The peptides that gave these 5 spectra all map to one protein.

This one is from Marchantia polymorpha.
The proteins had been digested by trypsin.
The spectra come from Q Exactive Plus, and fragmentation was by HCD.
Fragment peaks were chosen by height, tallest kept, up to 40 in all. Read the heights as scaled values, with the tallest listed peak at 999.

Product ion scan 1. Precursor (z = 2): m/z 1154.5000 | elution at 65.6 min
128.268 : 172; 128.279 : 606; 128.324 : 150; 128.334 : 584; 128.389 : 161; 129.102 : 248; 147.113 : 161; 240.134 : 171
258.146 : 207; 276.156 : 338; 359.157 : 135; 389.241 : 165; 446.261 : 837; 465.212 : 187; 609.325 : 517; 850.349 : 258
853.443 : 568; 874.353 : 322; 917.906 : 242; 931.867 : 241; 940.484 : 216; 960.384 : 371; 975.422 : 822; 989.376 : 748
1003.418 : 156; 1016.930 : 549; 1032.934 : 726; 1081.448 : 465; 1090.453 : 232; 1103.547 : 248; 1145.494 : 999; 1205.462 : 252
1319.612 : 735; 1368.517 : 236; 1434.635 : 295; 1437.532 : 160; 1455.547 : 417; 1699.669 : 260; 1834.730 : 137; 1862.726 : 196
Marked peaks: 1145.494 -> precursor-H2O^2, 446.261 -> y4, 975.422 -> y16^2, 989.376 -> b8, 1319.612 -> y11, 1032.934 -> y17^2, 853.443 -> y7, 1016.930 -> b17^2, 609.325 -> y5, 1081.448 -> b18^2, 1455.547 -> b12, 960.384 -> b16^2, 276.156 -> y2, 874.353 -> b7, 1434.635 -> y12, 1699.669 -> b14, 850.349 -> b14^2, 1205.462 -> b10, 129.102 -> y1-H2O, 1103.547 -> y9, 917.906 -> y15^2, 931.867 -> b15^2, 1368.517 -> b11, 1090.453 -> y18^2, 940.484 -> y8, 258.146 -> y2-H2O, 1862.726 -> b15, 465.212 -> PFYG internal, 389.241 -> y3, 147.113 -> y1, 1437.532 -> b12-H2O, 1834.730 -> a15, 359.157 -> b3
Plausible peptides: {"KDDDREDDSEYSPFYGIEK": "confident, 99%"}

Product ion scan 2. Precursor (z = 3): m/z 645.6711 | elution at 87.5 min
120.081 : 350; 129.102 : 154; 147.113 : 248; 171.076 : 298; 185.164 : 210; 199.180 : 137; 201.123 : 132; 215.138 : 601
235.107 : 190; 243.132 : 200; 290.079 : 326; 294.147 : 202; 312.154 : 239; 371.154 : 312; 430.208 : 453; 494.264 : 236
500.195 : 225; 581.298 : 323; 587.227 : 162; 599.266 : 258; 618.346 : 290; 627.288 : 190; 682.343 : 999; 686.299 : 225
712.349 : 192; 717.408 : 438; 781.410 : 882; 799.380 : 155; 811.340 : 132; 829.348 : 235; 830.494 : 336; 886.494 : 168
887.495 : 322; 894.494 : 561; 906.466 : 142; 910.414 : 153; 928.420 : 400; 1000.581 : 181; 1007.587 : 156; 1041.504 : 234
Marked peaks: 682.343 -> y6, 781.410 -> y7, 215.138 -> a2, 894.494 -> y8, 717.408 -> y7-CH4SO, 928.420 -> b9, 830.494 -> y8-CH4SO, 581.298 -> y5, 371.154 -> PSAD internal, 618.346 -> y11^2, 599.266 -> PSADEV internal, 147.113 -> y1, 312.154 -> b3-H2O, 494.264 -> y4, 829.348 -> b8, 1041.504 -> b10, 500.195 -> PSADE internal, 294.147 -> y2, 243.132 -> b2, 1007.587 -> y9, 129.102 -> y1-H2O, 910.414 -> b9-H2O, 811.340 -> b8-H2O, 201.123 -> IS internal
Plausible peptides: {"EISPSADEVIIVTSSLM(+15.99)K": "confident, 99%"}

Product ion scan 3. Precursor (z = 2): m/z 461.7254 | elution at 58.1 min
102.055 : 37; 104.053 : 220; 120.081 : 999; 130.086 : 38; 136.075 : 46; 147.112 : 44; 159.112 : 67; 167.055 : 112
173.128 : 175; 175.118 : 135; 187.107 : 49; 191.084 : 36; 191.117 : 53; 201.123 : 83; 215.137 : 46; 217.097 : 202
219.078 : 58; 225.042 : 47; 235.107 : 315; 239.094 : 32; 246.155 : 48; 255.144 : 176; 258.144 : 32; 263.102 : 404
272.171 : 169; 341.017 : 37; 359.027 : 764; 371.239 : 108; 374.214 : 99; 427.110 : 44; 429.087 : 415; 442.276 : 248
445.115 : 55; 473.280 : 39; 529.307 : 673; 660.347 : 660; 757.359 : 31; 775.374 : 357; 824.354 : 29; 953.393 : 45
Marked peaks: 120.081 -> F immonium, 529.307 -> y5, 660.347 -> y6, 263.102 -> b2, 775.374 -> y7, 235.107 -> a2, 442.276 -> y4, 104.053 -> M immonium, 255.144 -> y2-NH3, 272.171 -> y2, 175.118 -> y1, 371.239 -> y3, 219.078 -> MS internal, 191.084 -> MS-CO internal, 258.144 -> SAV internal, 757.359 -> y7-H2O
Plausible peptides: {"FDMSAVPR": "confident, 99%"}

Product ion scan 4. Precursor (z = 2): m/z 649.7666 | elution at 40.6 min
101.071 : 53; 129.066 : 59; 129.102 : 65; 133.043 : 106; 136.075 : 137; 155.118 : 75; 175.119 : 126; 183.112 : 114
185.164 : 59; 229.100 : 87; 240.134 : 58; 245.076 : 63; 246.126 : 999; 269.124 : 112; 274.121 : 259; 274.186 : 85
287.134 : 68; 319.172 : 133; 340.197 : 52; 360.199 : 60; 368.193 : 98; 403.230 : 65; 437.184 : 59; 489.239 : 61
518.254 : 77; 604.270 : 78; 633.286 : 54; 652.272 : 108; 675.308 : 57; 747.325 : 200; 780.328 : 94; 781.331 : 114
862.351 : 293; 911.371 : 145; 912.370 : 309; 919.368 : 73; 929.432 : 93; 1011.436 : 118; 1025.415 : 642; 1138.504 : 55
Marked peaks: 246.126 -> a2, 1025.415 -> y8, 862.351 -> y7, 274.121 -> b2, 747.325 -> y6, 136.075 -> Y immonium, 175.119 -> y1, 133.043 -> a1, 274.186 -> y2, 518.254 -> y4, 403.230 -> y3, 245.076 -> DE internal, 437.184 -> b3, 1138.504 -> y9, 633.286 -> y5
Plausible peptides: {"C(+57.02)LYDNDDEVR": "confident, 99%"}

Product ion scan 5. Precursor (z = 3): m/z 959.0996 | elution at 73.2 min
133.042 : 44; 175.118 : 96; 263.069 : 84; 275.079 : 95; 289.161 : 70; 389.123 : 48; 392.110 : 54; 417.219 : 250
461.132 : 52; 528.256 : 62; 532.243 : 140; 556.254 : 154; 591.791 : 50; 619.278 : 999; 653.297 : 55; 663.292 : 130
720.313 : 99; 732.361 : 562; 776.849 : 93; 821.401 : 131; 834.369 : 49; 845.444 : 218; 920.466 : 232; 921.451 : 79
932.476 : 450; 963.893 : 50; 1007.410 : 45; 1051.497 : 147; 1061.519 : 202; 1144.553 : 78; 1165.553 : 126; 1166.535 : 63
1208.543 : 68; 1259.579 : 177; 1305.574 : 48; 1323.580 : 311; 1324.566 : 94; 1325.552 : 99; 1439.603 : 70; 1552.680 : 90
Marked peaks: 619.278 -> y5, 732.361 -> y6, 932.476 -> y8, 1323.580 -> y11, 417.219 -> y3, 920.466 -> b9, 845.444 -> y7, 1061.519 -> y9, 1259.579 -> y11-CH4SO, 556.254 -> b5, 1051.497 -> b10, 532.243 -> y4, 821.401 -> b8, 663.292 -> b12^2, 1165.553 -> b11, 720.313 -> b13^2, 175.118 -> y1, 275.079 -> NC(+57.02) internal, 776.849 -> b14^2, 263.069 -> DM(+15.99) internal, 1144.553 -> y10-CH4SO, 289.161 -> y2, 1208.543 -> y10, 528.256 -> a5, 392.110 -> DM(+15.99)E internal, 963.893 -> b17-NH3^2, 834.369 -> b15^2, 389.123 -> NC(+57.02)N internal, 1305.574 -> y11-H2O, 1007.410 -> b18-NH3^2, 133.042 -> C(cam) immonium
Plausible peptides: {"VAM(+15.99)THPPAVMNC(+57.02)NIDM(+15.99)ESLISDQNR": "confident, 99%"}

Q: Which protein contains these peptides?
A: Coatomer subunit gamma (AXG93_2839s1150, A0A176VDS9).

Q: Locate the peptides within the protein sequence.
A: KDDDREDDSEYSPFYGIEK (10-28), EISPSADEVIIVTSSLMK (98-115), VAMTHPPAVMNCNIDMESLISDQNR (321-345), CLYDNDDEVR (523-532), FDMSAVPR (580-587).

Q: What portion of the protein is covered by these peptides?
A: Coverage 9% (80/891 residues).